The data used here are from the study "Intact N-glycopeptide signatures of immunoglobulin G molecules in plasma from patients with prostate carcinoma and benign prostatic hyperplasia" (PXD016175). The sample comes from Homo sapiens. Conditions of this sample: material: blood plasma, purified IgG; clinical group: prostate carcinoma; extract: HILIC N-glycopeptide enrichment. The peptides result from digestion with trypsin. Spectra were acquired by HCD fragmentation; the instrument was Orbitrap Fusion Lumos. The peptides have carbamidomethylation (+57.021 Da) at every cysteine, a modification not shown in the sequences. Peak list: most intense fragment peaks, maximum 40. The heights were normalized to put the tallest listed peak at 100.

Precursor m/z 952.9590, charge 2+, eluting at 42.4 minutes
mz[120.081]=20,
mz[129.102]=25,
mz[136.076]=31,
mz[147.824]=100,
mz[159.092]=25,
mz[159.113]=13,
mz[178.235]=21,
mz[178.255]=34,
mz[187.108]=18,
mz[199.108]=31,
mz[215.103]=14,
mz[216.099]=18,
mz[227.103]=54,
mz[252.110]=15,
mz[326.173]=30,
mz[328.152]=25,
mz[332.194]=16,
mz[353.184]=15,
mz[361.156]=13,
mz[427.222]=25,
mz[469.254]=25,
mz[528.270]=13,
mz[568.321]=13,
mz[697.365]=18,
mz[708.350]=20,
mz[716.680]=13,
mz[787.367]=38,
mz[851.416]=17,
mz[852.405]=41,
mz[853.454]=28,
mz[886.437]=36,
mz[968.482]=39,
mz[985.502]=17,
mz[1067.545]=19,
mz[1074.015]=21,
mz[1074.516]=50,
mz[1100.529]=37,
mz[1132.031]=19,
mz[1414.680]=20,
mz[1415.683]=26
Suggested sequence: VQFNWYVDGVEVHNAK
Certainty: 85%
Competing matches: -
Modifications: none | Precursor mass error: -9.6 ppm | Intensity explained: 28% | Bonds covered: 7 of 15 | Order taken from the database: V1-Y6, G9-V10, N14-K16
Peak labels: {"120.081": "Imm-F", "129.102": "y1-H2O", "136.076": "Imm-Y", "159.092": "Imm-W", "332.194": "y3", "469.254": "y4", "568.321": "y5", "697.365": "y6", "787.367": "b13^2", "853.454": "y8", "968.482": "y9", "1067.545": "y10"}